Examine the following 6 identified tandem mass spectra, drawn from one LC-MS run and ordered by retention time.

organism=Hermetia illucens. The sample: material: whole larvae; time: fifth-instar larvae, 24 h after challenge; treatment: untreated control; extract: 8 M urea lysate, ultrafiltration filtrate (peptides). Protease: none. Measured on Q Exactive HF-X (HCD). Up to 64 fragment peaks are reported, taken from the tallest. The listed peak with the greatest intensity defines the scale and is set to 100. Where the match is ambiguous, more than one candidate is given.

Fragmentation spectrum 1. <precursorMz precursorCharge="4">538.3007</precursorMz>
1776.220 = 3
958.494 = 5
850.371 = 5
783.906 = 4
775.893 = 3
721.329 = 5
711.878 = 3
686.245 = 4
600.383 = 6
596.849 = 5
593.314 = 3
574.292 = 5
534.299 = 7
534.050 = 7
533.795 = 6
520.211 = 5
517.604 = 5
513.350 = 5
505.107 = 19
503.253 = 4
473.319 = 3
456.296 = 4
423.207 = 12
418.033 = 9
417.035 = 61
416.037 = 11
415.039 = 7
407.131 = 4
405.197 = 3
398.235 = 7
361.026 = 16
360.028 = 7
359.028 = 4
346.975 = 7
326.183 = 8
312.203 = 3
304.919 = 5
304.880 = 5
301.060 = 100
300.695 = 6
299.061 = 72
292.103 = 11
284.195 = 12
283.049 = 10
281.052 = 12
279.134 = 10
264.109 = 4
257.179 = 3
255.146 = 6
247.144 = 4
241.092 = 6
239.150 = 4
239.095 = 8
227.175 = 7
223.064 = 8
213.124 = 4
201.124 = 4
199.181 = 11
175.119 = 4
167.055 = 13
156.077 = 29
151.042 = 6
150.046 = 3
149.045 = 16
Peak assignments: 175.119: y1+, 239.150: b2-NH3+, 257.179: y4++, 300.695: y5++, 312.203: b6-H2O++, 326.183: b3-NH3+, 398.235: y10+++, 456.296: b4+, 513.350: y4+, 517.604: b14+++, 533.795: prec-H2O++++, 534.050: prec-H2O++++ isotope, 534.299: prec-H2O++++ 2nd isotope, 596.849: y10++, 600.383: y5+, 711.878: y12++, 783.906: y14++, 958.494: b9+
Putative peptide: VRSLKGSDDIRAHDSPKIR
Probability correct: 0.90
Modified residues: none; Precursor mass error: +1.0 ppm; Share of listed intensity explained: 14%

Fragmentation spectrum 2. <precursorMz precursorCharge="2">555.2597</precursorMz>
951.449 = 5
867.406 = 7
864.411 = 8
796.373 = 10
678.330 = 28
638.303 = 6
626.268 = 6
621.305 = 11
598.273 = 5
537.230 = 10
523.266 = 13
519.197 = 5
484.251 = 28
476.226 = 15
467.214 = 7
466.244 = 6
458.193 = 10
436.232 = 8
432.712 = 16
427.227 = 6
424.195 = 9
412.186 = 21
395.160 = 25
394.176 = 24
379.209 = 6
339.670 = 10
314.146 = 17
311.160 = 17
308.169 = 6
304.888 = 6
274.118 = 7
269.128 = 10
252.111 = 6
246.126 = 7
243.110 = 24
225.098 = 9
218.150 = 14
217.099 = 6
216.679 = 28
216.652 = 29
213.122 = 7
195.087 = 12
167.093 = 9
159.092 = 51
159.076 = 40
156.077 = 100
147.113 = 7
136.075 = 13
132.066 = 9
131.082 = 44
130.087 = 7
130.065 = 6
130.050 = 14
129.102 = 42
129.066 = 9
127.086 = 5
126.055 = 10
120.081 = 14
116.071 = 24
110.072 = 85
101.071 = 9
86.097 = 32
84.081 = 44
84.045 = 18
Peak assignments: 86.097: L/I immonium, 110.072: H immonium, 131.082: a2+, 156.077: y1+, 159.076: b2+, 159.092: W immonium, 167.093: internal GH-CO, 195.087: internal GH, 225.098: y2-H2O+, 243.110: y2+, 246.126: internal SW-CO, 252.111: internal GHG, 274.118: internal SW, 311.160: y6++, 314.146: y3+, 339.670: y7++, 379.209: internal HGIA, 427.227: y4+, 432.712: y8++, 466.244: y5-H2O+, 467.214: y9-H2O++, 476.226: y9++, 484.251: y5+, 598.273: a6+, 621.305: y6+, 626.268: b6+, 678.330: y7+, 796.373: b8+, 864.411: y8+, 867.406: b9+, 951.449: y9+
Putative peptide: SASWGHGIASH
Probability correct: 0.99
Modified residues: none; Precursor mass error: -0.1 ppm; Share of listed intensity explained: 57%

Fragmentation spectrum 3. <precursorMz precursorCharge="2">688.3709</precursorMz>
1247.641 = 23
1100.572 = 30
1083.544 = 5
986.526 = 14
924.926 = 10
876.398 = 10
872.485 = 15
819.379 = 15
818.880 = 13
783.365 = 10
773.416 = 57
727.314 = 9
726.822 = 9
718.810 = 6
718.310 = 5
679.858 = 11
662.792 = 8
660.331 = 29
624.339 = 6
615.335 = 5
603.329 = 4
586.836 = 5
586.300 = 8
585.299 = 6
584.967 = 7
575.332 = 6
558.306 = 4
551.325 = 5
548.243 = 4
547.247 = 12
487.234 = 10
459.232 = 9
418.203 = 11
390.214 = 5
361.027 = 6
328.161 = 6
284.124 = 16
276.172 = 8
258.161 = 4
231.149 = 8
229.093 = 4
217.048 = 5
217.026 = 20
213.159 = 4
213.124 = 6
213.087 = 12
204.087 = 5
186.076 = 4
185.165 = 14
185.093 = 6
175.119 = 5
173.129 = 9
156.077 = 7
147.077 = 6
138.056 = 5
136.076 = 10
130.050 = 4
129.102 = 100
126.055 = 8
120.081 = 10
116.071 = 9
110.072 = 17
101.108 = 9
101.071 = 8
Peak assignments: 101.071: Q immonium, 101.108: a1+, 120.081: F immonium, 130.050: y1-NH3+, 147.077: y1+, 258.161: b2-H2O+, 276.172: b2+, 328.161: internal NNV, 390.214: b3+, 418.203: y3+, 487.234: b4-NH3+, 547.247: y4+, 575.332: a5+, 586.300: b5-NH3+, 603.329: b5+, 615.335: b10++, 660.331: y5+, 679.858: prec-NH3++, 773.416: y6+, 872.485: y7+, 986.526: y8+, 1083.544: y9-NH3+, 1100.572: y9+, 1247.641: y10+
Putative peptide: KFNNVIIERDQ
Probability correct: 0.99
Modified residues: none; Precursor mass error: +1.2 ppm; Share of listed intensity explained: 42%

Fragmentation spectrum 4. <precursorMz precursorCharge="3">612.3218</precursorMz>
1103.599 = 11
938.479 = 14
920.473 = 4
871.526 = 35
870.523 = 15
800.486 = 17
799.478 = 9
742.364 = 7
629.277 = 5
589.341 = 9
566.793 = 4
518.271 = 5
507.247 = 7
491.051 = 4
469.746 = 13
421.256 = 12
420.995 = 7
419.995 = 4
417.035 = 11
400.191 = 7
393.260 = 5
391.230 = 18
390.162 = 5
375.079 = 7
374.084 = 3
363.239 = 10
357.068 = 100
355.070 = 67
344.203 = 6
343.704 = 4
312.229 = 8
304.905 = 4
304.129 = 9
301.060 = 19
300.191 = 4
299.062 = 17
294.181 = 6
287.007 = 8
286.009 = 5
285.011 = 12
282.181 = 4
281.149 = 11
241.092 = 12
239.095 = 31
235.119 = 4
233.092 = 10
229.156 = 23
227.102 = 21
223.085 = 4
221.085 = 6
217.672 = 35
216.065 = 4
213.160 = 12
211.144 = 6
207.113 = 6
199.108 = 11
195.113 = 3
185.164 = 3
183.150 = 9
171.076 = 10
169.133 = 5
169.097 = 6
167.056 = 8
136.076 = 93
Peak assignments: 136.076: Y immonium, 235.119: b2+, 281.149: y2+, 469.746: b9++, 507.247: y4+, 518.271: b10++, 566.793: b11++, 629.277: b6+, 742.364: b7+, 920.473: b9-H2O+, 938.479: b9+
Putative peptide: HPEGAHLPVPPPVPEYV
Probability correct: 0.99
Modified residues: none; Precursor mass error: +1.2 ppm; Share of listed intensity explained: 19%

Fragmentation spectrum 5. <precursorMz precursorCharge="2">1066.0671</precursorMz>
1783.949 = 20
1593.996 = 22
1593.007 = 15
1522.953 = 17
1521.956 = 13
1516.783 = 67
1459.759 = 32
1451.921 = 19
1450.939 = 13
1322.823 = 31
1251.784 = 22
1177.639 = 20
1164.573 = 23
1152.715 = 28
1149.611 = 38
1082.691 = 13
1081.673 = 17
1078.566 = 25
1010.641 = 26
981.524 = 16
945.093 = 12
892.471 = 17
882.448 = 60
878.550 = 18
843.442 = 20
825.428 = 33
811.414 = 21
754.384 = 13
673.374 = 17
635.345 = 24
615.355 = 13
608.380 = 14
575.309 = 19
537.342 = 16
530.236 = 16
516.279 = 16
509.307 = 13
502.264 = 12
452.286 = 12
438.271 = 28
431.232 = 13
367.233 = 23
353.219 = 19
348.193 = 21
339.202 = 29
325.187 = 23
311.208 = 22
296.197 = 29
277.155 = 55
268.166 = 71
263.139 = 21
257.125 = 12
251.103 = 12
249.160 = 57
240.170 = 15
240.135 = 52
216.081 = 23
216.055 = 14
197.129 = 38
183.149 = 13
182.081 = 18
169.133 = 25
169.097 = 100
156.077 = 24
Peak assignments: 182.081: y1+, 240.135: internal APA, 249.160: a2+, 268.166: internal PAV, 277.155: b2+, 296.197: internal PVV, 325.187: internal PAVG, 339.202: internal APAV, 348.193: b3+, 353.219: internal IAPA, 367.233: internal APVV, 516.279: b5+, 615.355: b6+, 635.345: y6+, 825.428: y8-H2O+, 843.442: y8+, 892.471: y18++, 1164.573: y11+, 1459.759: y14+, 1516.783: y15+, 1783.949: y18+
Putative peptide: YIAPAVGPVVSAYHAPVVSAY
Probability correct: 0.90
Modified residues: none; Precursor mass error: +2.2 ppm; Share of listed intensity explained: 41%

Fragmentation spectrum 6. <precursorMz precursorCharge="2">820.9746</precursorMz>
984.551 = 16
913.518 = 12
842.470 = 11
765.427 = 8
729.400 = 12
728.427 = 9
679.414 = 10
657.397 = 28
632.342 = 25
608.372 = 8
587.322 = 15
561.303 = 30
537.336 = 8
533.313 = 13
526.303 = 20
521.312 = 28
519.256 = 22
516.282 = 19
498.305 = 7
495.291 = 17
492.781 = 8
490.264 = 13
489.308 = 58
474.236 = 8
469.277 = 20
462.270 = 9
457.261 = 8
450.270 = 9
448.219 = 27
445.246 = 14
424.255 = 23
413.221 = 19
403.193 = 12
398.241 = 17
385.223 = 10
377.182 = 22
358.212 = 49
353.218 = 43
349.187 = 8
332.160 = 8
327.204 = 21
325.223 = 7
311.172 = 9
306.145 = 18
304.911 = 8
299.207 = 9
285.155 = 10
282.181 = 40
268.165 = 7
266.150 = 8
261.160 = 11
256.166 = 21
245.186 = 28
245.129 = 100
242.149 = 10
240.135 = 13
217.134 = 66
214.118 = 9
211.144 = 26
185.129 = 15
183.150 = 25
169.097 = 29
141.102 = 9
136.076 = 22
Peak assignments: 136.076: Y immonium, 185.129: b2+, 214.118: internal AAA, 240.135: internal AAP, 245.186: y2+, 256.166: b3+, 266.150: internal PAP, 282.181: internal API, 299.207: a4+, 306.145: internal AAY, 311.172: internal AAPA, 327.204: b4+, 353.218: internal AAPI, 358.212: internal PFL, 377.182: internal AAAY, 413.221: internal PAPF, 450.270: internal PIAAP, 462.270: a5+, 489.308: y4+, 490.264: b5+, 521.312: internal PIAAPA, 526.303: internal PAPFL, 561.303: b6+, 632.342: b7+, 657.397: y6+, 728.427: y7+, 729.400: b8+, 842.470: b9+, 913.518: b10+, 984.551: b11+
Putative peptide: LAAAYAAPIAAPAPFLL
Probability correct: 0.99
Modified residues: none; Precursor mass error: +0.5 ppm; Share of listed intensity explained: 51%